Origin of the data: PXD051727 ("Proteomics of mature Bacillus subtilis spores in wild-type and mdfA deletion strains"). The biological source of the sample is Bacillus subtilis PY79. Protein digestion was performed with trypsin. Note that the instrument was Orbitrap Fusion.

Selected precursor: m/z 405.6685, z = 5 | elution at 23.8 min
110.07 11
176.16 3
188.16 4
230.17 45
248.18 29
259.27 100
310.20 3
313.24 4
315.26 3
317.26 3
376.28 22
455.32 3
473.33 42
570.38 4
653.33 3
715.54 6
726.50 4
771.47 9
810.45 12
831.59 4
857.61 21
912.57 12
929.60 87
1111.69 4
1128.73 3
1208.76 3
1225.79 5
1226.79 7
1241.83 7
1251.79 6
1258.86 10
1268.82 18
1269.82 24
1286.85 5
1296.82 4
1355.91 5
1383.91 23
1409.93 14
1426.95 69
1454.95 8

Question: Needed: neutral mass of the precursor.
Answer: Subtract 1.00728 from the m/z and multiply the result by 5: 2023.306 Da.

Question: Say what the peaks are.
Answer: [(376.28, "y1 +K[+229.1629]"), (473.33, "y2 +P"), (570.38, "y3 +P"), (929.60, "b4"), (1286.85, "b5 +K[+229.1629]"), (1383.91, "b6 +P"), (1454.95, "b7 +A"), (455.32, "y2-H2O"), (726.50, "b2-NH3"), (912.57, "b4-NH3"), (1269.82, "b5-NH3"), (715.54, "a2"), (1258.86, "a5"), (1355.91, "a6"), (1426.95, "a7"), (230.17, "intact tag")]

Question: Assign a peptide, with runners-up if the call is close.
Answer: [+229.1629]-RK[+229.1629]ADK[+229.1629]PAPPK[+229.1629]
Probability correct: 0.99

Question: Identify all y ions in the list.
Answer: y1, y2 and y3.

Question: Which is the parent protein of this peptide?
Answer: Spore coat protein O (cotO, O31622), residues 38 to 47.

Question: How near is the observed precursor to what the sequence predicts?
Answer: A theoretical m/z of 405.6688 puts the error at -0.8 ppm.